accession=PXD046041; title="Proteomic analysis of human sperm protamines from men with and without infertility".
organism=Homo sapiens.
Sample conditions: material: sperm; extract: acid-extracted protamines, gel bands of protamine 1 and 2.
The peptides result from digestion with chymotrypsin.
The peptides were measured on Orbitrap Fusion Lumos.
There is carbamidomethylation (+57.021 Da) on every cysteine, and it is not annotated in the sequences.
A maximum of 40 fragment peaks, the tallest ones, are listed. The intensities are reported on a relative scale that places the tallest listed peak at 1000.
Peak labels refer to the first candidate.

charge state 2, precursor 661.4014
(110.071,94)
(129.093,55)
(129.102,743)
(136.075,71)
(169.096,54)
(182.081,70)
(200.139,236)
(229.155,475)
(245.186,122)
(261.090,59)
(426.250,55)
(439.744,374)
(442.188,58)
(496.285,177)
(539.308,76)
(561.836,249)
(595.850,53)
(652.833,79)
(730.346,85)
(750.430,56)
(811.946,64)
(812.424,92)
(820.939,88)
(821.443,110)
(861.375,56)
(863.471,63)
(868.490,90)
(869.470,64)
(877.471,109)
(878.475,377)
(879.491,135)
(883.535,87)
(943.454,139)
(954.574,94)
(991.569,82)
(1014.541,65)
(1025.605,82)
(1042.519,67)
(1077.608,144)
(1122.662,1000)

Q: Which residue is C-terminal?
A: The residue is leucine or isoleucine (L/I).

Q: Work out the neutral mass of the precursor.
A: The calculation (m/z − 1.00728) × 2 returns 1320.788 Da.

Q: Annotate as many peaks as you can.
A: 245.186 (y2); 883.535 (y8); 954.574 (y9); 1025.605 (y10); 1122.662 (y11); 561.836 (y11(2+)); 200.139 (b2); 1077.608 (b11); 539.308 (b11(2+)); 595.850 (b12(2+))

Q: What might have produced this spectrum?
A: AKPAAVRSPAQIL
Confidence: very high, 99%

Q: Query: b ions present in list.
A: b2, b11 and b12.

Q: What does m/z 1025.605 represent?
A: The ion at m/z 1025.605 is y10, corresponding to the last 10 residues (AAVRSPAQIL), charge 1+.

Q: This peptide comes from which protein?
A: Kappa-casein (CSN3, P02668, Bos taurus), residues 83 to 95.

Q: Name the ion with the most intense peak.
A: It is y11 at m/z 1122.662: the last 11 residues (PAAVRSPAQIL), charge 1+.